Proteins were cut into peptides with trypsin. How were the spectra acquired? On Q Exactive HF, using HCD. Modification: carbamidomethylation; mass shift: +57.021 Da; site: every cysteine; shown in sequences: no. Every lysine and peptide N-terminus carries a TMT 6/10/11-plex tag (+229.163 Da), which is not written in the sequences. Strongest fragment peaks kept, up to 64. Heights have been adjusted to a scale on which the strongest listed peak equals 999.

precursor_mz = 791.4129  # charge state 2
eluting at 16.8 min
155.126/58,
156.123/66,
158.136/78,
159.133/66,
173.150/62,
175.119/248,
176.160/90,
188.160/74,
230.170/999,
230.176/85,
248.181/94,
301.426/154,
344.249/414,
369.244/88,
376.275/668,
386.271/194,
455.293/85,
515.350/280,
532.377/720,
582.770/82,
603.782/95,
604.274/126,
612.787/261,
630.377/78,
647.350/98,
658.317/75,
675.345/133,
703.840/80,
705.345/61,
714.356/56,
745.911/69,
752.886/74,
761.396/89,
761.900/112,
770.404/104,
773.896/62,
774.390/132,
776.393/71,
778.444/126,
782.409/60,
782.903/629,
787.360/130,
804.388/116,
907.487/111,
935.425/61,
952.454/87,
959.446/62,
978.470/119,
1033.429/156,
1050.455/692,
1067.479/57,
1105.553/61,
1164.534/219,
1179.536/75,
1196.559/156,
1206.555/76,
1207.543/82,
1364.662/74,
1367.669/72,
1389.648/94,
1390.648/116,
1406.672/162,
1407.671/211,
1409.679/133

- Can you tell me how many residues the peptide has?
  It contains 8 residues.

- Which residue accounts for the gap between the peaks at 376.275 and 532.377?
  The spacing comes out at 156.102. That corresponds to arginine (R), residue mass 156.101.

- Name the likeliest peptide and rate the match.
  RCEEMDRK
Confidence: probable

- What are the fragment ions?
  376.275 is y1; 532.377 is y2; 778.444 is y4; 907.487 is y5; 1196.559 is y7; 386.271 is b1; 675.345 is b3; 804.388 is b4; 935.425 is b5; 1050.455 is b6; 1206.555 is b7; 603.782 is b7++; 515.350 is y2-NH3; 630.377 is y3-NH3; 1179.536 is y7-NH3; 658.317 is b3-NH3; 787.360 is b4-NH3; 1033.429 is b6-NH3; 647.350 is a3; 776.393 is a4; 782.409 is p-H2O++; 782.903 is p-NH3++; 230.170 is intact tag